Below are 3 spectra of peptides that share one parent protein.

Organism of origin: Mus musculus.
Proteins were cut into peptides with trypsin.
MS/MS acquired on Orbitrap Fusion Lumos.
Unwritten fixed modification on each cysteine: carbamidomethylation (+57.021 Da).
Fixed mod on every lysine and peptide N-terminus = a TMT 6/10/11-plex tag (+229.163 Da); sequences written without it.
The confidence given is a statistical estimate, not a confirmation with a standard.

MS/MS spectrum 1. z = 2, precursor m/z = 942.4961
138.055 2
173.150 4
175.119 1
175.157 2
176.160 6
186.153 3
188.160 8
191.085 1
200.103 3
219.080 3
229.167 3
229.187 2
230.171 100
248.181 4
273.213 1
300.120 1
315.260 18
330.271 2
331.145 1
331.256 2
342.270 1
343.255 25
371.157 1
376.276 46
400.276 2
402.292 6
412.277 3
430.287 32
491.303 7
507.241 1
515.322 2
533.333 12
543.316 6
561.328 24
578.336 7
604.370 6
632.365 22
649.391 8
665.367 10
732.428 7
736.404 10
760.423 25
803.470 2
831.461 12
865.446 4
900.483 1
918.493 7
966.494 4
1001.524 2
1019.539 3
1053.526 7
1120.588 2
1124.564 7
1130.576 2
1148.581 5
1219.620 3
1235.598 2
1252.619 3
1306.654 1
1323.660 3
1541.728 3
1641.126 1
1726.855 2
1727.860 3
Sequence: LSMAQASTEASSDK (99%)
Interpreted peaks:
y1	376.276
y2	491.303
y3	578.336
y4	665.367
y5	736.404
y6	865.446
y7	966.494
y8	1053.526
y9	1124.564
y10	1252.619
y11	1323.660
y13	1541.728
b1	343.255
b2	430.287
b3	561.328
b4	632.365
b5	760.423
b6	831.461
b7	918.493
b8	1019.539
b9	1148.581
b10	1219.620
b11	1306.654
y10-NH3	1235.598
b2-H2O	412.277
b3-H2O	543.316
b7-H2O	900.483
b8-H2O	1001.524
b9-H2O	1130.576
a1	315.260
a2	402.292
a3	533.333
a4	604.370
a5	732.428
a6	803.470
a9	1120.588
int. SM-CO	191.085
int. AQ	200.103
int. SM	219.080
int. MAQ	331.145
whole tag	230.171

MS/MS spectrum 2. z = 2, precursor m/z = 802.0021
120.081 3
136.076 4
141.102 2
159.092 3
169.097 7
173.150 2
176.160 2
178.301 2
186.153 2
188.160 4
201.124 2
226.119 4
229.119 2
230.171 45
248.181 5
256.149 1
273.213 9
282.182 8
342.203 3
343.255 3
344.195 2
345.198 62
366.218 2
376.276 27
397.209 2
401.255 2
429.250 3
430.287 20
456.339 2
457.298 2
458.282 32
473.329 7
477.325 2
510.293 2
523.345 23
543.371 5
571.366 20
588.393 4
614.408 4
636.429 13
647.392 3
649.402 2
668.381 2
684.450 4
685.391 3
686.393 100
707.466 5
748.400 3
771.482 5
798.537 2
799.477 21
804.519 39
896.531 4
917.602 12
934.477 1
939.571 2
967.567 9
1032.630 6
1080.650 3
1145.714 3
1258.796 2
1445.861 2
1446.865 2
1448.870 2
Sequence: DIIDLPALFK (99%)
Interpreted peaks:
y1	376.276
y2	523.345
y3	636.429
y4	707.466
y5	804.519
y6	917.602
y7	1032.630
y8	1145.714
y9	1258.796
b1	345.198
b2	458.282
b3	571.366
b4	686.393
b5	799.477
b6	896.531
b7	967.567
b8	1080.650
b4-H2O	668.381
a2	430.287
a3	543.371
a5	771.482
a7	939.571
int. PA-CO	141.102
int. PA	169.097
int. ID-CO	201.124
int. ID	229.119
int. LPA	282.182
int. IID	342.203
int. DLPA	397.209
int. PALF	429.250
F immonium	120.081
whole tag	230.171

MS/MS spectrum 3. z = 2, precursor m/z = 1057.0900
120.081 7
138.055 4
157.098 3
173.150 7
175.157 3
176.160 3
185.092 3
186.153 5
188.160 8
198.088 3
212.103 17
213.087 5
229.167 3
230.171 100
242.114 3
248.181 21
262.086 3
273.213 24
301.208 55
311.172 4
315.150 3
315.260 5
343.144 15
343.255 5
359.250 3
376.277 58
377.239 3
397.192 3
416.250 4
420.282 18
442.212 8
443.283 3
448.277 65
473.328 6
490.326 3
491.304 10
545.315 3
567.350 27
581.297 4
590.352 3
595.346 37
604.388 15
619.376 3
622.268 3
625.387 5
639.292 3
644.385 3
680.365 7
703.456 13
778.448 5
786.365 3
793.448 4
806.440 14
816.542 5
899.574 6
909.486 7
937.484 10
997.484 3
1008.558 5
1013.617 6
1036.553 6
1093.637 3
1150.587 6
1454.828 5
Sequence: AFFPNMVNM[Oxidation]IVLDK (99%)
Interpreted peaks:
y1	376.277
y2	491.304
y3	604.388
y4	703.456
y5	816.542
b1	301.208
b2	448.277
b3	595.346
b5	806.440
b6	937.484
b7	1036.553
b8	1150.587
y1-NH3	359.250
y6-CH4SO	899.574
y7-CH4SO	1013.617
y11-CH4SO	1454.828
a1	273.213
a2	420.282
a3	567.350
a5	778.448
a6	909.486
a7	1008.558
int. PN	212.103
int. NM[Oxidation]	262.086
int. PNM	343.144
int. PNMV	442.212
F immonium	120.081
whole tag	230.171

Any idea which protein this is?
Protein-arginine deiminase type-2 (Padi2, Q08642).

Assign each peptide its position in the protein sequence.
LSMAQASTEASSDK (87-100), DIIDLPALFK (573-582), AFFPNMVNMIVLDK (591-604).

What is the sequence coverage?
38 of 673 amino acid residues (6%).